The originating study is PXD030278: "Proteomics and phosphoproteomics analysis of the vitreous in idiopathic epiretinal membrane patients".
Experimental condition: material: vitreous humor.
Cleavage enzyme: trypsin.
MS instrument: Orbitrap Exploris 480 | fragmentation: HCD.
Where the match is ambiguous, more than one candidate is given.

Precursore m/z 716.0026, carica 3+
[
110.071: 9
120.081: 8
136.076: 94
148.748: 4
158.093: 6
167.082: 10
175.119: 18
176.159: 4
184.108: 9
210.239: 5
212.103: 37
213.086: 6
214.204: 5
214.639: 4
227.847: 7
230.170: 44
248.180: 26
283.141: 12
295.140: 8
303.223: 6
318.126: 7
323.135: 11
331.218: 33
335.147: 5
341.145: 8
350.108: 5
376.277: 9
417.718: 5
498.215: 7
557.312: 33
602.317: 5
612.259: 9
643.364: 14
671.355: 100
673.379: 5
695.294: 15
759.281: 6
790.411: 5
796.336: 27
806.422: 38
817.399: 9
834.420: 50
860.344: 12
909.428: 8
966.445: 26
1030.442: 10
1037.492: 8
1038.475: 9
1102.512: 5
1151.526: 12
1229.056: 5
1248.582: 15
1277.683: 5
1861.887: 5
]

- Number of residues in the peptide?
  Residue count: 16.

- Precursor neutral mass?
  It is 2144.986 Da, since (m/z − 1.00728) × 3 gives that value.

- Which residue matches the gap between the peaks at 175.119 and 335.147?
  Measured gap 160.028 versus residue mass 160.031: a match to cysteine (C) with carbamidomethylation.

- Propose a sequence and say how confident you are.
  (+229.16)-TPENYPNAGLTM(+15.99)NYC(+57.02)R (prob. 99%)

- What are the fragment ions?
  imm(Y) 136.08 | y1-NH3 158.09 | y1 175.12 | internal-PN-CO 184.11 | internal-PN 212.10 | intact tag 230.17 | internal-PNA 283.14 | a1 303.22 | y2-NH3 318.13 | internal-PEN-H2O 323.14 | b1 331.22 | y2 335.15 | internal-PEN 341.15 | y3 498.22 | b3 557.31 | y4 612.26 | a4 643.36 | b4 671.36 | y5-CH4SO 695.29 | y5 759.28 | y6-CH4SO 796.34 | a5 806.42 | b5-NH3 817.40 | b5 834.42 | y6 860.34 | y7-CH4SO 909.43 | y8-CH4SO 966.45 | y8 1030.44 | y10-CH4SO 1151.53 | y11-CH4SO 1248.58

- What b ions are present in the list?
  b1, b3, b4 and b5.

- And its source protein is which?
  Plasminogen (PLG, P00747), residues 412 to 427.

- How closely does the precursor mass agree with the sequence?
  The expected m/z is 716.0013, making the error +1.7 ppm.